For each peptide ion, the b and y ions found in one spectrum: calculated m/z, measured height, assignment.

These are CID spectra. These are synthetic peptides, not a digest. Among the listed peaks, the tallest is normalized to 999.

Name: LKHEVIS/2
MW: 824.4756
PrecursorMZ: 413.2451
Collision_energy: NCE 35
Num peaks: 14
219.134 63 y2
242.186 48 b2
292.656 5 y5^2+
304.182 29 b5^2+
318.202 24 y3
356.703 61 y6^2+
360.724 999 b6^2+
379.245 18 b3
447.245 8 y4
508.288 37 b4
584.304 79 y5
607.356 183 b5
712.399 23 y6
720.440 100 b6

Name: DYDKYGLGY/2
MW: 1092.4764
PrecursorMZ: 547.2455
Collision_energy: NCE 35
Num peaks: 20
182.081 89 y1
239.103 163 y2
279.098 258 b2
343.145 1 b5^2+
352.187 19 y3
394.124 95 b3
408.200 2 y7^2+
409.208 48 y4
428.198 6 b7^2+
456.709 61 b8^2+
489.732 46 y8^2+
522.219 62 b4
572.271 159 y5
685.283 50 b5
700.366 185 y6
742.304 28 b6
815.393 999 y7
855.388 229 b7
912.410 170 b8
978.457 1 y8

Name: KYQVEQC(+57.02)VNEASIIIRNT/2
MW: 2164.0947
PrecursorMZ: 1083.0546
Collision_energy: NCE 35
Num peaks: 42
390.210 230 y3
420.224 66 b3
503.294 406 y4
519.293 133 b4
575.271 8 b9^2+
615.346 16 y11^2+
616.378 809 y5
648.335 237 b5
675.311 9 b11^2+
695.361 11 y12^2+
718.827 6 b12^2+
729.462 278 y6
759.391 116 y13^2+
775.369 15 b13^2+
776.394 144 b6
816.494 647 y7
823.912 16 y14^2+
831.911 24 b14^2+
873.446 30 y15^2+
887.531 797 y8
888.453 343 b15^2+
936.424 140 b7
937.475 90 y16^2+
966.504 368 b16^2+
1016.573 395 y9
1023.525 686 b17^2+
1035.493 324 b8
1130.616 999 y10
1149.536 136 b9
1229.685 465 y11
1278.578 269 b10
1349.615 247 b11
1389.715 734 y12
1436.647 113 b12
1517.774 590 y13
1549.732 314 b13
1646.817 619 y14
1662.816 205 b14
1745.885 297 y15
1775.900 170 b15
1873.944 61 y16
1932.001 1 b16

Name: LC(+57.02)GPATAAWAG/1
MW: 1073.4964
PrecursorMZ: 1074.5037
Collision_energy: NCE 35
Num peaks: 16
331.143 1 b3
333.156 1 y3
404.193 4 y4
428.196 9 b4
475.230 5 y5
499.233 56 b5
576.278 30 y6
600.281 47 b6
647.315 5 y7
671.318 140 b7
742.355 293 b8
744.367 77 y8
801.389 239 y9
928.435 909 b9
961.420 13 y10
999.472 999 b10

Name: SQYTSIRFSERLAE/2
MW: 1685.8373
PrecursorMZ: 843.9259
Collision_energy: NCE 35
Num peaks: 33
332.182 17 y3
379.161 72 b3
426.217 11 y7^2+
480.209 52 b4
488.283 419 y4
492.251 12 b8^2+
504.267 49 y8^2+
560.809 46 y9^2+
567.241 33 b5
600.288 28 b10^2+
604.325 113 y10^2+
617.325 113 y5
654.849 100 y11^2+
678.339 727 b11^2+
680.325 33 b6
704.357 308 y6
734.881 302 b12^2+
736.381 107 y12^2+
770.399 999 b13^2+
800.410 82 y13^2+
836.426 127 b7
851.426 330 y7
983.495 86 b8
1007.527 28 y8
1070.526 103 b9
1120.611 15 y9
1199.569 538 b10
1207.643 14 y10
1308.691 32 y11
1355.670 5 b11
1468.754 3 b12
1471.754 12 y12
1539.791 1 b13

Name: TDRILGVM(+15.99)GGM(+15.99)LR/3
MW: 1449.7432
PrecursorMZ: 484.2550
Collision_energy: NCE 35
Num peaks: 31
175.119 31 y1
187.095 7 b3^2+
217.082 18 b2
218.123 7 y3^2+
275.144 26 y5^2+
288.203 30 y2
300.179 36 b5^2+
348.662 999 y6^2+
373.183 35 b3
378.224 225 b7^2+
398.196 130 y7^2+
426.707 302 y8^2+
435.238 71 y3
451.742 668 b8^2+
480.253 1 b9^2+
492.260 74 y4
508.763 12 b10^2+
539.791 45 y10^2+
549.281 714 y5
582.281 28 b11^2+
599.351 220 b5
617.842 118 y11^2+
638.823 29 b12^2+
656.373 96 b6
675.355 45 y12^2+
696.317 391 y6
755.441 450 b7
795.385 10 y7
852.407 23 y8
902.476 8 b8
959.498 2 b9